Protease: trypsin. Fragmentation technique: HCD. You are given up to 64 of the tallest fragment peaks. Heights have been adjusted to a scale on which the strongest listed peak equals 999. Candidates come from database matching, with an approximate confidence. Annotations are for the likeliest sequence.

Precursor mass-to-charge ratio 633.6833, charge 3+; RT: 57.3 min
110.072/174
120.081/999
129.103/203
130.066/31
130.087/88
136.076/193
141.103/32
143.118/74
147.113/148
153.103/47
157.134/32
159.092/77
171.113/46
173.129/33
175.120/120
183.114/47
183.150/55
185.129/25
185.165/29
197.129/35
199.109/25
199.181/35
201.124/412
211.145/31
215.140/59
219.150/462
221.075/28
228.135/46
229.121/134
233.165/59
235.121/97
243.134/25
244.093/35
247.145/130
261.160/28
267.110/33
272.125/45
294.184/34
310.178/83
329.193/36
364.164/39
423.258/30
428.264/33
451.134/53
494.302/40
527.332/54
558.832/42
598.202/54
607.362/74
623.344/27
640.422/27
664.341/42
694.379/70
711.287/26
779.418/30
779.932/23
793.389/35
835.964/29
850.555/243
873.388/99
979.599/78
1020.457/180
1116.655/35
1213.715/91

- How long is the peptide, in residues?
  17 residues.

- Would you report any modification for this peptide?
  No, there is none to report.

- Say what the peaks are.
  y1 = 175.120, y3 = 329.193, y4 = 428.264, y5 = 527.332, y6 = 640.422, y8 = 850.555, y9 = 979.599, y10 = 1116.655, y10(2+) = 558.832, y11 = 1213.715, y11(2+) = 607.362, y14(2+) = 779.418, y15(2+) = 835.964, b2 = 229.121, a2 = 201.124, int(PHE) = 364.164, imm. H = 110.072

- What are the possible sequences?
  DLLNETPHEPLIVVGPR (very high, 99%)